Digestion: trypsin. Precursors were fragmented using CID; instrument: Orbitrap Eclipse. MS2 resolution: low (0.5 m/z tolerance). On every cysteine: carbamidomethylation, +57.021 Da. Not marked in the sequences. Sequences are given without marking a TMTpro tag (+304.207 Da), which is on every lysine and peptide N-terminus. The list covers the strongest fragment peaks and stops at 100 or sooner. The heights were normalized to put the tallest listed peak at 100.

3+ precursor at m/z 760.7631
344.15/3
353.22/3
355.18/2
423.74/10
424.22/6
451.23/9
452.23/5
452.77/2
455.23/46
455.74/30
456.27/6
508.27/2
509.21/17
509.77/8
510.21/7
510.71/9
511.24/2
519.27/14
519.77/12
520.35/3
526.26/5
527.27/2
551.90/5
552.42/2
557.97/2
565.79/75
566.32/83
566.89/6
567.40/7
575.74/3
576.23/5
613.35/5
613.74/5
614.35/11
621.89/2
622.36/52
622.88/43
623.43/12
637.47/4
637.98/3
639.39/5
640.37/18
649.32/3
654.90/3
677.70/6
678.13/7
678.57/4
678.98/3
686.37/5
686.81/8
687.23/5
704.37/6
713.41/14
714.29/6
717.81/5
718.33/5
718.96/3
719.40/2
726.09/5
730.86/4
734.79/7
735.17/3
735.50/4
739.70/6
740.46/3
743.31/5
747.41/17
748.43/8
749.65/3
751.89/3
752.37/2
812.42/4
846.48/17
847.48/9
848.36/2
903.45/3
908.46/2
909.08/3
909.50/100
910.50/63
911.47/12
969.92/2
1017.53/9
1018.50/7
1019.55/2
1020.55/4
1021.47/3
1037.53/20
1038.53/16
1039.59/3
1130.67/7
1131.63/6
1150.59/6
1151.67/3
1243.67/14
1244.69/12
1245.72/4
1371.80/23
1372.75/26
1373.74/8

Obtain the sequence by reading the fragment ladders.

The 3+ precursor ion, m/z 760.7631, has neutral mass 2279.267 Da.

The y ions, taken from the C-terminus, build up from water plus a proton (19.018):
y1 451.23: +432.21 = K(+304.21)
y2 566.32: +115.09 = D
y3 713.41: +147.09 = a mass that would fit F, or M(+15.99)
y4 812.42: +99.01 = V
y5 909.50: +97.08 = P
y6 1037.53: +128.03 = Q
y7 1150.59: +113.06 = L/I
From the last y ion to the intact peptide (MH+): 1129.68 = a stretch of undetermined residues

b ladder (N-terminus first), start = proton (1.007):
b ion 747.41: +746.40 = a stretch of undetermined residues
b ion 846.48: +99.07 = V
b ion 903.45: +56.97 = G
b ion 1017.53: +114.08 = N
b ion 1130.67: +113.14 = L/I
b ion 1243.67: +113.00 = L/I
b ion 1371.80: +128.13 = Q

Reading, N- to C-terminus: <gap 746.40>VGNLLQPV<gap 147.09>DK (unresolved stretches are given as masses). L = Leu or Ile.

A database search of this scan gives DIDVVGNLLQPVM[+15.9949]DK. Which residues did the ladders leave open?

746.40: [+304.2071]-DIDV, 746.414 by calculation
147.09: M[+15.9949], 147.035 by calculation
Whole peptide: calculated 2279.269 Da, measured 2279.267.

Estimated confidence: very strong, 99%
Assignments: 909.50 is y5, 566.32 is y2, 565.79 is b8^2+, 910.50 is y5 M+1, 622.36 is b9^2+, 455.23 is y5^2+, 1371.80 is b10, 1037.53 is y6, 509.21 is b7^2+, 846.48 is b5, 747.41 is b4, 1038.53 is y6 M+1, 713.41 is y3, 519.27 is y6^2+, 1243.67 is b9, 1244.69 is b9 M+1, 423.74 is b5^2+, 1017.53 is b7, 847.48 is b5 M+1, 451.23 is y1, 686.81 is b10^2+, 748.43 is b4 M+1, 1130.67 is b8, 1018.50 is b7 M+1, 1131.63 is b8 M+1, 1150.59 is y7, 714.29 is y3 M+1, 1020.55 is y6-NH3, 812.42 is y4, 903.45 is b6, 1021.47 is y6-NH3 M+1, 1151.67 is y7 M+1